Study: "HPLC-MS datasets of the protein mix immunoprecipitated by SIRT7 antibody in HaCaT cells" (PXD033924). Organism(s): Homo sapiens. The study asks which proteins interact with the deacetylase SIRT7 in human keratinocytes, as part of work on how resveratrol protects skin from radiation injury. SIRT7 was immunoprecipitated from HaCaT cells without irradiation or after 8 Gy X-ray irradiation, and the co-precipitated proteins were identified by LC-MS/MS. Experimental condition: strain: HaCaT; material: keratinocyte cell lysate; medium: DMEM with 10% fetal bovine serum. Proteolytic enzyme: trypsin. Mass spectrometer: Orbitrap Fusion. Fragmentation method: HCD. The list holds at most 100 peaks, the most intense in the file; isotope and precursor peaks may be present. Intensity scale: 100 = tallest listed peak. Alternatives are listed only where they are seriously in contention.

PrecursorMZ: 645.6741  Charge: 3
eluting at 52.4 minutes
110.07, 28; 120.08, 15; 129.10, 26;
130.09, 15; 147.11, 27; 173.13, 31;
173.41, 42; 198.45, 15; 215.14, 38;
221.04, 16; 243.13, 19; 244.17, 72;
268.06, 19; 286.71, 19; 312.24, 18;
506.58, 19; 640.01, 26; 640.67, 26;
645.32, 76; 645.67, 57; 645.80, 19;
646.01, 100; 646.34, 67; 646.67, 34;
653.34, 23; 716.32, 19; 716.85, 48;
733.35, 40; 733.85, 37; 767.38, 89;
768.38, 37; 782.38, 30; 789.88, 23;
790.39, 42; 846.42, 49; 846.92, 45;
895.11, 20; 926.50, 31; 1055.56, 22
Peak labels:
y1 +K: 147.11
y2 +P: 244.17
y8: 926.50
y9 +E: 1055.56
b7: 653.34
b8 +N: 767.38
b14²⁺: 733.35
b15²⁺ +L: 789.88
b16²⁺ +L: 846.42
y1-H2O: 129.10
y1-NH3: 130.09
prec-NH3³⁺: 640.01
prec³⁺: 645.67
int. IE-CO: 215.14
int. IE: 243.13
H immonium: 110.07
F immonium: 120.08
prec³⁺ M+1: 646.01
prec³⁺ M+2: 646.34
prec³⁺ M+3: 646.67
b14²⁺ M+1: 733.85
b8 M+1: 768.38
b16²⁺ M+1: 846.92
Potential peptides:
1) RGAPPSSNIEDFHGLLPK (confidence 0.90)
Modifications: none; Molecular formula: C86H135N25O26; Calculated monoisotopic mass: 1934.0010 Da; Precursor error: -0.3 ppm; Share of listed intensity explained: 67%; Protein: Matrin-3 (MATR3, P43243); Protein positions: 270-287; Organism: Homo sapiens; Residues whose order the peaks leave open: R1-S7, D11-G14